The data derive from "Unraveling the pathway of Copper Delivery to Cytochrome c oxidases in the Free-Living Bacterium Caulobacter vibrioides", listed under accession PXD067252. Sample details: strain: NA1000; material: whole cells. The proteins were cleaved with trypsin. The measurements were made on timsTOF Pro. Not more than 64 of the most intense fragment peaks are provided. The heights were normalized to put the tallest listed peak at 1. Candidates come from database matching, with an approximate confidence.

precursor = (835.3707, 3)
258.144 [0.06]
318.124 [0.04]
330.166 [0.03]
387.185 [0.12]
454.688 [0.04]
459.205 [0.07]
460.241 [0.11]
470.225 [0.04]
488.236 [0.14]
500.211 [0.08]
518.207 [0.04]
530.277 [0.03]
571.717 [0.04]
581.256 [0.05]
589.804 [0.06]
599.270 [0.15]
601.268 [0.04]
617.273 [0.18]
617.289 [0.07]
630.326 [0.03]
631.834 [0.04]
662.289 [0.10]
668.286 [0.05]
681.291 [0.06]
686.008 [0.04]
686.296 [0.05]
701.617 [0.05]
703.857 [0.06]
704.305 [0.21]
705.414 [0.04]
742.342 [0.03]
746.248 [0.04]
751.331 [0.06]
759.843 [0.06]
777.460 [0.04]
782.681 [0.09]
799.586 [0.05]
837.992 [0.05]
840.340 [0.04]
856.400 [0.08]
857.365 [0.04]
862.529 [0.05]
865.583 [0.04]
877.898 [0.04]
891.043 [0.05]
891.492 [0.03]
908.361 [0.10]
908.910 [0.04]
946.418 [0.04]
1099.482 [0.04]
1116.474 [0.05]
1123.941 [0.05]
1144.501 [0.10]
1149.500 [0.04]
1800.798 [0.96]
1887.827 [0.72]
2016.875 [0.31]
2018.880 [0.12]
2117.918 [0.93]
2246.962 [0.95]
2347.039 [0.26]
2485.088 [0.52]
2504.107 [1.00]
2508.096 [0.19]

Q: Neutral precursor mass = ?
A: 2503.090 Da, found by subtracting 1.00728 from the m/z and multiplying the difference by 3.

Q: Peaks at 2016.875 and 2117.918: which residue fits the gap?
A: The spacing of 101.043 matches threonine (T), whose residue mass is 101.048.

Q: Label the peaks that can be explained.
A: 662.289 y5 | 908.361 y7 +DM | 454.688 y7++ | 1149.500 y9 +QL | 681.291 y11++ +PD | 1800.798 y15 | 1887.827 y16 +S | 2016.875 y17 +E | 2117.918 y18 +T | 2246.962 y19 +E | 782.681 y20+++ +V | 258.144 b3 +SAV | 387.185 b4 +E | 488.236 b5 +T | 617.273 b6 +E | 704.305 b7 +S | 742.342 b14++ | 856.400 b16++ +LD | 459.205 y3-NH3 | 470.225 b5-H2O | 599.270 b6-H2O | 686.296 b7-H2O | 1099.482 b20-NH3++ | 460.241 a5 | 2504.107 precursor | 330.166 internal VET

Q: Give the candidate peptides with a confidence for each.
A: SAVETESPGERPDQLDMGEWDR (99%)